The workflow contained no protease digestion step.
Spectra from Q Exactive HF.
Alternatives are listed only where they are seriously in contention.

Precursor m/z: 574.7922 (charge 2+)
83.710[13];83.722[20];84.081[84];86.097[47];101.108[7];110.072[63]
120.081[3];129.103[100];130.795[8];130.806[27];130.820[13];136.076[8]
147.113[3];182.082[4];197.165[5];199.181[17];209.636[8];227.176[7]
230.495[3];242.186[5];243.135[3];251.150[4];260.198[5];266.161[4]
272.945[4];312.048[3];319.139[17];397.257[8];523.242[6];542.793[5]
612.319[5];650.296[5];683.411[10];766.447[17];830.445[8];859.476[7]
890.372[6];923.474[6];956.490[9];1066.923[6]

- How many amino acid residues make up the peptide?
  Peptide length = 9 residues.

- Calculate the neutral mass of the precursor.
  1147.570 Da, the result of (m/z minus 1.00728) times 2.

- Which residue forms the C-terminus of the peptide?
  Y = tyrosine.

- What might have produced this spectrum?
  KLQEALM(ox)HY
Certainty: very strong, 99%
Next best: nothing close

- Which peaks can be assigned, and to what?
  84.08 [Imm-K-NH3], 86.10 [Imm-L/I], 101.11 [a1], 110.07 [Imm-H], 136.08 [Imm-Y], 182.08 [y1], 242.19 [b2], 319.14 [y2], 542.79 [p-CH4SO++], 650.30 [y5], 683.41 [b6], 766.45 [b7-CH4SO], 830.45 [b7], 890.37 [y7-NH3], 956.49 [y8-CH4SO]

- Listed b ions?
  b2, b6 and b7.